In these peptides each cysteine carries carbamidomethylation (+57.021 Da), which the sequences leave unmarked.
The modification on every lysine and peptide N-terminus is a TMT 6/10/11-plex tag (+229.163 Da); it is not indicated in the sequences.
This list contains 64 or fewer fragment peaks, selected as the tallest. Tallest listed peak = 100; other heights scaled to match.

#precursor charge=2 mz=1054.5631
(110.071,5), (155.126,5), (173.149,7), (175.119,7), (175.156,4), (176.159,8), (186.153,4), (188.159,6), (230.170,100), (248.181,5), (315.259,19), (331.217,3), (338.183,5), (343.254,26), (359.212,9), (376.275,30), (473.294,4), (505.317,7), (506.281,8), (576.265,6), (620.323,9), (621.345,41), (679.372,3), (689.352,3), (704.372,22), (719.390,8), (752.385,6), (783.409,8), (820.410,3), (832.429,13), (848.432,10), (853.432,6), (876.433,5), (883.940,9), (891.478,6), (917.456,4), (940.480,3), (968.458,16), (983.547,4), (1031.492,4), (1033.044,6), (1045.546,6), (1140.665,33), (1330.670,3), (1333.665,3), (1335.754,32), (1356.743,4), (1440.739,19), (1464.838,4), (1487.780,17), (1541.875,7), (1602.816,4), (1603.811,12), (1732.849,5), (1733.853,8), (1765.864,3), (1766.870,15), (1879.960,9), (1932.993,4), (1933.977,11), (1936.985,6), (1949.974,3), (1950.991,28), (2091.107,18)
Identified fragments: 376.28 y1 +K; 505.32 y2 +E; 783.41 y4 +DY; 1140.67 y5 +K; 1356.74 y7 +TD; 1487.78 y8 +M; 1602.82 y9 +D; 1765.86 y10 +Y; 343.25 b1 +I; 621.35 b3 +YD; 752.39 b4 +M; 853.43 b5 +T; 968.46 b6 +D; 1440.74 b8 +KD; 1603.81 b9 +Y; 1732.85 b10 +E; 315.26 a1; 230.17 whole tag; 1733.85 b10+i
First choice: IYDMTDKDYEK
Estimated probability: 0.99
Could also be: nothing close
Formula: C86[13C]12H153N16[15N]3O29S | Precursor mass error: +0.0 ppm | Matched intensity: 51% | Precursor neutral mass: 2107.112 Da | Order not shown by the fragments: none

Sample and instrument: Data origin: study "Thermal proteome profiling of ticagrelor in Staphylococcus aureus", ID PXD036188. Sample species: Staphylococcus aureus. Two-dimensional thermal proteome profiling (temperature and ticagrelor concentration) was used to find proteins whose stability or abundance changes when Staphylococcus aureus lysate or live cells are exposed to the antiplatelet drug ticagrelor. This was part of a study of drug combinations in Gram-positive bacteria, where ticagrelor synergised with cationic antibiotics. Sample details: tmt mix: ticagrelor doses and temperatures (2D thermal proteome profiling). Protein digestion was performed with trypsin. Instrument for these spectra: Q Exactive.